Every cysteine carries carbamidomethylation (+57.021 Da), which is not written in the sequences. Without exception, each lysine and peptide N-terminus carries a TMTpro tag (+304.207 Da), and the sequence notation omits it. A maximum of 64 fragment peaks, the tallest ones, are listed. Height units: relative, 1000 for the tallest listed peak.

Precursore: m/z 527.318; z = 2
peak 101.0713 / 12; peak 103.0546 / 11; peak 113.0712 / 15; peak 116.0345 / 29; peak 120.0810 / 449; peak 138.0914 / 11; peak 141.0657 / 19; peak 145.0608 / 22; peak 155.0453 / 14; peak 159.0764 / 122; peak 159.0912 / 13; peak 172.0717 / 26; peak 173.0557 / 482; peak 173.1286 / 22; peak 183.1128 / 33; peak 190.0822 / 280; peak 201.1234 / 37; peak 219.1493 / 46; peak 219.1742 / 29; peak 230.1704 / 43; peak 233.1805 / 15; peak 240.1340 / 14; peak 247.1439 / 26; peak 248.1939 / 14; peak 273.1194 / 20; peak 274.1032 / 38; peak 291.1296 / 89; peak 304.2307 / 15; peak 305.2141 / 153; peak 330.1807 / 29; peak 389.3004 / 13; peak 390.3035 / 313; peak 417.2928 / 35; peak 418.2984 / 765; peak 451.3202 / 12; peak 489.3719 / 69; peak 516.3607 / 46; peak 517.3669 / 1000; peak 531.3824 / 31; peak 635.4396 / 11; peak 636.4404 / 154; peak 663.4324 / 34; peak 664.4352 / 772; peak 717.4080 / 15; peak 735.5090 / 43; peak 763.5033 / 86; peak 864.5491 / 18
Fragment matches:
ion	m/z
y(2)+	190.0822
y(3)+	291.1296
b(1)+	418.2984
b(2)+	517.3669
b(3)+	664.4352
b(4)+	763.5033
b(5)+	864.5491
y(1)-NH3+	116.0345
y(2)-H2O+	172.0717
y(2)-NH3+	173.0557
y(3)-H2O+	273.1194
y(3)-NH3+	274.1032
a(1)+	390.3035
a(2)+	489.3719
a(3)+	636.4404
a(4)+	735.5090
int TG-H2O	141.0657
int TG	159.0764
int VT-CO	173.1286
int VT-H2O	183.1128
int VT	201.1234
int VF-CO	219.1493
int VF	247.1439
imm. F	120.0810
cleaved tag	305.2141
Top hit: IVFVTGN, probability 95%
Modifications: only the fixed ones
Explained intensity: 92%
Bonds covered: 5 of 6
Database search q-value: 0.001
Source protein: Inosine triphosphate pyrophosphatase (ITPA, Q9BY32)
Organism: Homo sapiens
Observed mass: 1052.621 Da
Peptide ends: one end was not made by the enzyme
Order not shown by the fragments: G6-N7

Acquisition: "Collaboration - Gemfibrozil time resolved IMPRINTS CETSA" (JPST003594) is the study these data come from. The analysed material came from Homo sapiens. The protease used was trypsin. MS instrument: Q Exactive | fragmentation: HCD.